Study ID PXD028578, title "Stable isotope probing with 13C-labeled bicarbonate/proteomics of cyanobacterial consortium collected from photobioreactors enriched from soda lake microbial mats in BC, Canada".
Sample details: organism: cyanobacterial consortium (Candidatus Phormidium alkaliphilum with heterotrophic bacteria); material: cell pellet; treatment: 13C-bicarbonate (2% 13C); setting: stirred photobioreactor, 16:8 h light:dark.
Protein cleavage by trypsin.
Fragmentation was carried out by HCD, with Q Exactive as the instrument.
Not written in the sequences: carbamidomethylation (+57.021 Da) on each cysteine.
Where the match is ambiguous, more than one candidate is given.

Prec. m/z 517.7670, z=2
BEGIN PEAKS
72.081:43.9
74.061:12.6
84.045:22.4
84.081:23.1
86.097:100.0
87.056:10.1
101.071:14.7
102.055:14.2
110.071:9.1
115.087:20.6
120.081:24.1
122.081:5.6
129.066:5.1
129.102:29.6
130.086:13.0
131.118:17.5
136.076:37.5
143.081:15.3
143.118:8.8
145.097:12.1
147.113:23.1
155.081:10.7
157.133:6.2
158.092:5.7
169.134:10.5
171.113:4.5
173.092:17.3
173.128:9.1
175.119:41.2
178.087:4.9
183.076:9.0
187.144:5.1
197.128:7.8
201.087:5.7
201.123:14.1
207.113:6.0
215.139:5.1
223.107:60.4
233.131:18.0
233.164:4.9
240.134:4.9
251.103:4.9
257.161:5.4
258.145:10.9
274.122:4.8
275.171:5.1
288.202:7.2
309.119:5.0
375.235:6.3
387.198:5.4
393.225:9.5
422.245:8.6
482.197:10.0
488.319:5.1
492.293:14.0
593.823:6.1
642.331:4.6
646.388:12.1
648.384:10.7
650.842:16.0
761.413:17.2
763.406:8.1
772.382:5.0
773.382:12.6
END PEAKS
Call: LCDGSITLR
Match confidence: 60%
Alternative assignments: EAGNQLFQK (confidence 10%); anything else (confidence 30%)
More than one peptide fits the precursor and some of the fragments.
Measured neutral mass: 1033.519 Da
Peak identities under the best match:
  74.061 immonium T
  86.097 immonium L/I
  158.092 y1-NH3+
  175.119 y1+
  240.134 internal-GSI-H2O
  258.145 internal-GSI
  274.122 b2+
  288.202 y2+
  646.388 y6+
  761.413 y7+